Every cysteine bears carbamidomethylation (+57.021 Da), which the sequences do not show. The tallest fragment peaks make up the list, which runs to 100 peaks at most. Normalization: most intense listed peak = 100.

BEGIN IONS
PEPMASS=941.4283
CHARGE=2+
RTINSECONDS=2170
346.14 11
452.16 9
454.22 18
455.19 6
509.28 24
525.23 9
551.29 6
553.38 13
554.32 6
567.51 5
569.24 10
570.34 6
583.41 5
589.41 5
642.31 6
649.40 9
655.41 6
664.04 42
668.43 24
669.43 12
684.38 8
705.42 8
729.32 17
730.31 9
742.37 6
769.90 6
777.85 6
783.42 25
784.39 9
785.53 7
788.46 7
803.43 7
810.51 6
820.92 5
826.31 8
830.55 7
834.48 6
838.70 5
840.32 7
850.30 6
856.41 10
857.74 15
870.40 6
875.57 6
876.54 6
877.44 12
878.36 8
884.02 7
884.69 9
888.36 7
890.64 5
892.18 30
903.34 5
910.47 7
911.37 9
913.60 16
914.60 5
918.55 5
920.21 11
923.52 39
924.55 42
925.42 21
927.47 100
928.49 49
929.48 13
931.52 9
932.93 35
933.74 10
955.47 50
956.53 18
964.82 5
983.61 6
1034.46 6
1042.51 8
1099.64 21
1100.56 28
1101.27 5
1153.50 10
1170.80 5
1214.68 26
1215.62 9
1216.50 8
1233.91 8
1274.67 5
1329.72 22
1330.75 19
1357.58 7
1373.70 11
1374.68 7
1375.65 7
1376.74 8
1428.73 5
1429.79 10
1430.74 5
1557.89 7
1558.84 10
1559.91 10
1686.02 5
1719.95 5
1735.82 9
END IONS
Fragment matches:
- 346.14: y(3) +AQK
- 509.28: y(4) +Y
- 729.32: y(6) +GY
- 830.55: y(7) +T
- 927.47: y(8) +P
- 1042.51: y(9) +D
- 1099.64: y(10) +G
- 1214.68: y(11) +D
- 1329.72: y(12) +D
- 1428.73: y(13) +V
- 1557.89: y(14) +E
- 892.18: y(16)²⁺ +PQ
- 454.22: b(4)
- 553.38: b(5) +V
- 668.43: b(6) +D
- 783.42: b(7) +D
- 840.32: b(8) +G
- 955.47: b(9) +D
- 1153.50: b(11) +PT
- 1373.70: b(13) +GY
- 1735.82: b(16) +YAQ
- 655.41: y(5)-NH3
- 910.47: y(8)-NH3
- 1034.46: b(10)-H2O
- 525.23: a(5)
- 455.19: b(4)+i
- 554.32: b(5)+i
- 669.43: b(6)+i
- 730.31: y(6)+i
- 784.39: b(7)+i
- 928.49: y(8)+i
- 956.53: b(9)+i
- 1215.62: y(11)+i
- 1330.75: y(12)+i
- 1374.68: b(13)+i
Likeliest peptide: VPQEVDDGDPTGYYAQK, probability 0.99
Elemental formula: C82H120N20O31
Theoretical neutral mass: 1880.8428 Da
Explained intensity: 49%
Bonds covered: 13 of 16
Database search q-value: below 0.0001
Observed mass: 1880.842 Da
Order taken from the database: P2-Q3, G12-Y13, A15-Q16

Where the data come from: This one is from Cutibacterium granulosum DSM 20700. The digest was prepared with trypsin. How were the spectra acquired? On Orbitrap Fusion Lumos, using CID. Expect fragment mass errors of up to 0.5 m/z.